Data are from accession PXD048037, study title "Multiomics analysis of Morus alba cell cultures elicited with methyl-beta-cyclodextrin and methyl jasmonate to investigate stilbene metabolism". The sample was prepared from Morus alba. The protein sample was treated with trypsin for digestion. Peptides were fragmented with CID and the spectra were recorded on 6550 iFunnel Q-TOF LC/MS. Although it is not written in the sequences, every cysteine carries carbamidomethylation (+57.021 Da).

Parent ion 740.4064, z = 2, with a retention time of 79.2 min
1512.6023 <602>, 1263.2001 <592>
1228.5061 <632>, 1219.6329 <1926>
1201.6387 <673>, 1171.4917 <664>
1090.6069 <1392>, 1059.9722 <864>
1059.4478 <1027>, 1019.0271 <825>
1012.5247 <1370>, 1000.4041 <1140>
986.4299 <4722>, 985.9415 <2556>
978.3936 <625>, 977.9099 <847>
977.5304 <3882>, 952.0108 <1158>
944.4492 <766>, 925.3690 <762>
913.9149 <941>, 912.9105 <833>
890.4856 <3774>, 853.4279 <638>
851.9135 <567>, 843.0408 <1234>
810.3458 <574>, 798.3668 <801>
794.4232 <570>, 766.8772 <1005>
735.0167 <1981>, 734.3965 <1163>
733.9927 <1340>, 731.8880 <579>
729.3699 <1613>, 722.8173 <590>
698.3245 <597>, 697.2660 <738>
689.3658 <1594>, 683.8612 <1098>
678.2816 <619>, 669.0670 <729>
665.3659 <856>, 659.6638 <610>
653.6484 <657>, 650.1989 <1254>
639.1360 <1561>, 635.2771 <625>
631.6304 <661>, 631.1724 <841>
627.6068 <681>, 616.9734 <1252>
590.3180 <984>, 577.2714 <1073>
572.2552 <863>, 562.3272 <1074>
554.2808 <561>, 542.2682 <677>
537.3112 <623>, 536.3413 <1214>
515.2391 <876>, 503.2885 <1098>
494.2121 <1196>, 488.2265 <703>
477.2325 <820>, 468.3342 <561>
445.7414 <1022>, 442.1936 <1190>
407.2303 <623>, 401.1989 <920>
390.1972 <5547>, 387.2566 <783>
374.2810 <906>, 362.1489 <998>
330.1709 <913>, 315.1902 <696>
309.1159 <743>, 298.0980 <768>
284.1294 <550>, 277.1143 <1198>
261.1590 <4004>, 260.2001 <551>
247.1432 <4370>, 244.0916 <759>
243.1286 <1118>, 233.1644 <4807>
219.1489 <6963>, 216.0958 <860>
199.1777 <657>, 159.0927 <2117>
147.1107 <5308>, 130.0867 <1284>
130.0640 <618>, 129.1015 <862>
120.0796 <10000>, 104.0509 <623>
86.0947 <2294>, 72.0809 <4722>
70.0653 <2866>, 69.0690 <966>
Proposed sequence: IFELSPQEYILK
ID confidence: firm, 99%
Alternative assignments: n/a
Elemental formula: C71H110N14O20
Theoretical neutral mass: 1478.8021 Da
Intensity explained: 40%
Backbone bonds with an ion: 8 of 11
Source protein: Aspartic proteinase (L484_014182, W9R9F0)
Observed mass: 1478.798 Da
Identified fragments: immonium P = 70.07, immonium L/I = 86.09, immonium F = 120.08, y1-H2O = 129.10, y1-NH3 = 130.09, y1 = 147.11, a2 = 233.16, y2 = 260.20, b2 = 261.16, b3 = 390.20, int. SPQE = 442.19, y7^2 = 445.74, int. FELS = 477.23, b4 = 503.29, y4 = 536.34, b5 = 590.32, y11^2 = 683.86, precursor-NH3^2 = 731.89, y7 = 890.49, b8 = 944.45, y8 = 977.53, y9 = 1090.61, y10-H2O = 1201.64, y10 = 1219.63